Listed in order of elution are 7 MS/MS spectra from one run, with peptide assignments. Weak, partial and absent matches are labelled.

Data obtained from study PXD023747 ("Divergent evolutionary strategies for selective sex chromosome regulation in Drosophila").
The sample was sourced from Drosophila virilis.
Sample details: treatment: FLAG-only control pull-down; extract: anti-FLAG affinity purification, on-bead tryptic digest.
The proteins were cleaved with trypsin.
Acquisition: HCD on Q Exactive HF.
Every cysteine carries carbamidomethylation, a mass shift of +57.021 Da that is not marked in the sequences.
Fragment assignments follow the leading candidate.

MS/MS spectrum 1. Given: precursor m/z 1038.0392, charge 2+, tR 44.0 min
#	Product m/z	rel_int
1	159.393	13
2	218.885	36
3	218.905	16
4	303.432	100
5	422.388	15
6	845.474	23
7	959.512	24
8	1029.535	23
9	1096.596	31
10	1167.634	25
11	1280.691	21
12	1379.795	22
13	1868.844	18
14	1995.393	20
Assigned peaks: 845.474 (y7), 959.512 (y8), 1096.596 (y9), 1167.634 (y10), 1280.691 (y11), 1379.795 (y12)
Best hit: TSGNYATVIAHNPDTKKTR as its M+1 isotope
Posterior probability: 90%
Modified residues: none | Molecular formula: C88H144N28O30 | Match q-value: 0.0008 | Protein match: Large ribosomal subunit protein uL2 (Dvir\GJ12374, B4LDV0)

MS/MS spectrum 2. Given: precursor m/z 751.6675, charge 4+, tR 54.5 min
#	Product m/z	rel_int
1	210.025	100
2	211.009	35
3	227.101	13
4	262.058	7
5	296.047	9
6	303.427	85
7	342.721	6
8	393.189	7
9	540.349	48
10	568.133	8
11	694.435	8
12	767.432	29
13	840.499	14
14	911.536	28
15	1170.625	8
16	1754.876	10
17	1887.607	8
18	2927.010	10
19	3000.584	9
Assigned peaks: 540.349 (y5), 767.432 (b14++), 840.499 (y8), 911.536 (y9), 1170.625 (y12)
Best hit: LVKPYIKGFSVETAPEASTAATAQPPAKK as its M+3 isotope
Posterior probability: 60%

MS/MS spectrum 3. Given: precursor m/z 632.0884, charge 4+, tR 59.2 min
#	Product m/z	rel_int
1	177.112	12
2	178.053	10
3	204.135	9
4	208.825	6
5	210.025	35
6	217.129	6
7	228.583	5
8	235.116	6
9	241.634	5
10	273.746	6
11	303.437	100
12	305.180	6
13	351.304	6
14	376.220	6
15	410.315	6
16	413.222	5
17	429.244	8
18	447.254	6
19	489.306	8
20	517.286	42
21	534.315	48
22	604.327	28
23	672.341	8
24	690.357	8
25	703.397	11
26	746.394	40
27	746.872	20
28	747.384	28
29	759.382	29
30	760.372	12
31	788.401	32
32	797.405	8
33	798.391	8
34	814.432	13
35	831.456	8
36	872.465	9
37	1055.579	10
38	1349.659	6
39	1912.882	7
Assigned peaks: 204.135 (y2), 305.180 (y3), 376.220 (y4), 413.222 (b7-H2O++), 489.306 (y5), 517.286 (b4-NH3), 604.327 (y6), 703.397 (y7), 746.394 (b6), 746.872 (b13++), 788.401 (b14-H2O++), 797.405 (b14++), 814.432 (y8-NH3), 831.456 (y8), 1055.579 (b9)
Best hit: TIRYPDPLVHANDTVQVDIATGK as its M+2 isotope
Posterior probability: 99%
Modified residues: none | Molecular formula: C111H179N31O36 | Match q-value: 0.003 | Protein match: 40S ribosomal protein S4 (Dvir\GJ13462, B4LC10)

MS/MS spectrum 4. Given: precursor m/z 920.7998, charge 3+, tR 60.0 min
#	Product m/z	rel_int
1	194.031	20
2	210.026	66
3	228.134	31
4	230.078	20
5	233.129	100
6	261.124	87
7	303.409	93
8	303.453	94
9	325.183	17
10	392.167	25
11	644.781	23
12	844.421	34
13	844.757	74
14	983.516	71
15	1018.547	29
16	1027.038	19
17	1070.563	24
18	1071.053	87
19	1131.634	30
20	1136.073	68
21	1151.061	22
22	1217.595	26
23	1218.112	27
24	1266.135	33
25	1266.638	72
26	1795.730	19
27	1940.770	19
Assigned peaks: 228.134 (b2), 325.183 (b3), 392.167 (internal PYM), 844.421 (y22+++), 844.757 (y22+++ 13C), 983.516 (y17++), 1018.547 (y9), 1027.038 (y18++), 1070.563 (y19++), 1131.634 (y10), 1136.073 (y20++), 1217.595 (y21++), 1266.135 (y22++), 1266.638 (y22++ 13C)
Best hit: INPYMSSPCHVEVILSEKEEVVAK as its M+2 isotope
Posterior probability: 90%
Modified residues: only the fixed ones | Molecular formula: C121H196N30O39S2 | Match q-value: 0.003 | Protein match: Large ribosomal subunit protein uL22 (Dvir\GJ16610, B4M6M3)

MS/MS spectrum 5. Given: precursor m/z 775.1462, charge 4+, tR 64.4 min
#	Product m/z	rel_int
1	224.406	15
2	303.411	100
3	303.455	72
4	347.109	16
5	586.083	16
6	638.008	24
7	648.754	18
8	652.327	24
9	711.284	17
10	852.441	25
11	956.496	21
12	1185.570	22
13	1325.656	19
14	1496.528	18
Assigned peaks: 638.008 (y18+++), 652.327 (b6), 852.441 (b8), 956.496 (y18++), 1185.570 (b11)
Best hit: SRGFGFVTFADPANVNHVLQSGPHTLDGR as its M+1 isotope
Posterior probability: 60%

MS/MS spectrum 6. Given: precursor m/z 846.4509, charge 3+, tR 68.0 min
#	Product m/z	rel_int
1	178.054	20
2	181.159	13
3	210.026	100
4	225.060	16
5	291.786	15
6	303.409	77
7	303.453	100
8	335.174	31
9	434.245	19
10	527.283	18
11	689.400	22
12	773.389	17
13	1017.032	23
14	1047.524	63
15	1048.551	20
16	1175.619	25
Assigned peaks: 335.174 (y3), 434.245 (y4), 689.400 (y7), 1047.524 (y10), 1175.619 (y11)
Best hit: GNGFKFALGAGEVIKGWDVGVVGMK as its M+1 isotope
Posterior probability: 65%
Other candidates: GN(deam)GFKFALGAGEVIKGWDVGVVGMK (25%)
The 1 Da shift has two readings: isotope or deamidation.
Protein match: FK506-binding protein (Dvir\GJ14288, B4MBJ9)

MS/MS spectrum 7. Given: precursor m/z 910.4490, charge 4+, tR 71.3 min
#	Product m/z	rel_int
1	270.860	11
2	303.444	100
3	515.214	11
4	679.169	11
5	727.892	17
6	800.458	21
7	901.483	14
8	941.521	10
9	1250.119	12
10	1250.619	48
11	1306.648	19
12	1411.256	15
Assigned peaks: 515.214 (b5), 727.892 (y13++), 901.483 (y16++), 1250.119 (y22++), 1250.619 (y22++ 13C), 1306.648 (y23++)
Best hit: DGENVFGVAHIYASFNDTFVHVTDLSGRETIAR as its M+1 isotope
Posterior probability: 60%